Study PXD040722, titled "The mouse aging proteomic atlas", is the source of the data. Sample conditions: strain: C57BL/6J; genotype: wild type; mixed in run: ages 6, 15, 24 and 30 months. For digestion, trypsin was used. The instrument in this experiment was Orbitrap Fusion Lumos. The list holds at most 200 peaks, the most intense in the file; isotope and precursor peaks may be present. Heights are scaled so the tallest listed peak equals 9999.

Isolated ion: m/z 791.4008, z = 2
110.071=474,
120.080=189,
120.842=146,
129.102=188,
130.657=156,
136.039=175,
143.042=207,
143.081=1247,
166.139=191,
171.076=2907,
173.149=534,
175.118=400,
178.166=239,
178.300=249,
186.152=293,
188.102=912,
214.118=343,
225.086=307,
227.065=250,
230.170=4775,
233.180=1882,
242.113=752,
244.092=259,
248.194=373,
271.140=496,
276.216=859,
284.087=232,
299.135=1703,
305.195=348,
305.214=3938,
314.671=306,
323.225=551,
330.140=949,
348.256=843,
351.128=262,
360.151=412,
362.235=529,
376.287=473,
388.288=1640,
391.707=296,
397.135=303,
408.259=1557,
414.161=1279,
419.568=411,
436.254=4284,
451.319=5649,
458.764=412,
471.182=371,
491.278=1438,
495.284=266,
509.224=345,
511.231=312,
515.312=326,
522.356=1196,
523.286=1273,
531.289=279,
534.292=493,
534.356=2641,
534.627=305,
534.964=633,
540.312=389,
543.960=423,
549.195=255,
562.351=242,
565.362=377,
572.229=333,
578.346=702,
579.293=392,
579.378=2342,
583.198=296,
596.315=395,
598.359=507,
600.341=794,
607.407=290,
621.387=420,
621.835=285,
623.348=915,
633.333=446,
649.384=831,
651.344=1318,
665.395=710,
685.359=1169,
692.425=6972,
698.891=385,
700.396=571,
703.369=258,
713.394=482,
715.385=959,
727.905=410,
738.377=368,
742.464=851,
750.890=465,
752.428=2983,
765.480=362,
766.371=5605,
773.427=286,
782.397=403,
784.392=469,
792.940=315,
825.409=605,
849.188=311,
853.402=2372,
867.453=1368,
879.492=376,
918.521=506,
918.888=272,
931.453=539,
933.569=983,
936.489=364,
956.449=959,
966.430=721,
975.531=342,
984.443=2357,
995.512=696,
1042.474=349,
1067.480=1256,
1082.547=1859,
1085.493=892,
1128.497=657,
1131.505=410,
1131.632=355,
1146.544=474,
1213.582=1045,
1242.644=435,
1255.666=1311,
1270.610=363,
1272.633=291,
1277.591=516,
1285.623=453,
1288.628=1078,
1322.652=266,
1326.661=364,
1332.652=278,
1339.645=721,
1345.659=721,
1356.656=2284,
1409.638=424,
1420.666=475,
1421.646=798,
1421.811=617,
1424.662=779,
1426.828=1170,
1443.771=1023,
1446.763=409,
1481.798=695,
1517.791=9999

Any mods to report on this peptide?
Yes. Mods: a TMTpro tag on the N-terminus, oxidation on M7 and a TMTpro tag on K8.

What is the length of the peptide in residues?
8 amino acid residues.

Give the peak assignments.
451.319	y1
598.359	y2
931.453	y5
1146.544	y7
436.254	b1
523.286	b2
651.344	b3
766.371	b4
853.402	b5
984.443	b6
534.356	y2-CH4SO
665.395	y3-CH4SO
752.428	y4-CH4SO
867.453	y5-CH4SO
995.512	y6-CH4SO
1082.547	y7-CH4SO
633.333	b3-H2O
966.430	b6-H2O
1067.480	b7-CH4SO
408.259	a1
623.348	a3
738.377	a4
825.409	a5
956.449	a6
782.397	prec-H2O^2
305.214	cleaved tag

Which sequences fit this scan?
  [TMTpro]-MSQDSMM[Oxidation]K[TMTpro] - 99%